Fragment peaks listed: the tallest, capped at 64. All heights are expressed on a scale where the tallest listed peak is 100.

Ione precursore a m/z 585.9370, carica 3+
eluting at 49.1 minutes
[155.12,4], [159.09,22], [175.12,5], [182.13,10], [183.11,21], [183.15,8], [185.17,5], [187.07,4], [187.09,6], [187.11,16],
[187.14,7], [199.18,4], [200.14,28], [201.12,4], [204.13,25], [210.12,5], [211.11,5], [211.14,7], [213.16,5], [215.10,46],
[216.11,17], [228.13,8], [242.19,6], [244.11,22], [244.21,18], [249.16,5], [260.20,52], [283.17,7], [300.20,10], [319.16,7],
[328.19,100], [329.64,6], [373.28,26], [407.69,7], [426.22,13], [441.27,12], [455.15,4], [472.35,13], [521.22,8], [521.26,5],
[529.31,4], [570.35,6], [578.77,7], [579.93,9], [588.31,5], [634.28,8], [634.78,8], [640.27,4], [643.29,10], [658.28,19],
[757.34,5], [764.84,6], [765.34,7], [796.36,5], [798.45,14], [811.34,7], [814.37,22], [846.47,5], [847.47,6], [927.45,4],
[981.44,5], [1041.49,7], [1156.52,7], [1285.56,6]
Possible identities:
1. QVGWEDGGIGVHSDDGK [0.99]
Molecular formula: C74H110N22O28
Intensity explained: 38%
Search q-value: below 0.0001
Organism: Entamoeba histolytica
Order taken from the database: Q1-V2, G3-W4, S13-D14, G16-K17
Fragment assignments: [(159.09, "immonium W"), (187.11, "y2-NH3"), (200.14, "a2"), (204.13, "y2"), (210.12, "b2-H2O"), (211.11, "b2-NH3"), (228.13, "b2"), (319.16, "y3"), (329.64, "y6^2"), (407.69, "y8^2"), (455.15, "int HSDD"), (521.22, "y5"), (521.26, "y11^2"), (578.77, "y12^2"), (579.93, "p-H2O^3"), (634.28, "y13-H2O^2"), (634.78, "y13-H2O^2 isotope"), (640.27, "y6-H2O"), (643.29, "y13^2"), (658.28, "y6"), (757.34, "y7"), (764.84, "y15^2"), (765.34, "y15^2 isotope"), (796.36, "y8-H2O"), (811.34, "b8-H2O"), (814.37, "y8"), (927.45, "y9"), (981.44, "b10-H2O"), (1041.49, "y11"), (1156.52, "y12"), (1285.56, "y13")]

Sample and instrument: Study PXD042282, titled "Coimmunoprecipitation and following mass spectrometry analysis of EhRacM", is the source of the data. Origin (species): Entamoeba histolytica HM-1:IMSS. Enzyme: trypsin. What were the spectra measured on? Orbitrap Fusion Lumos.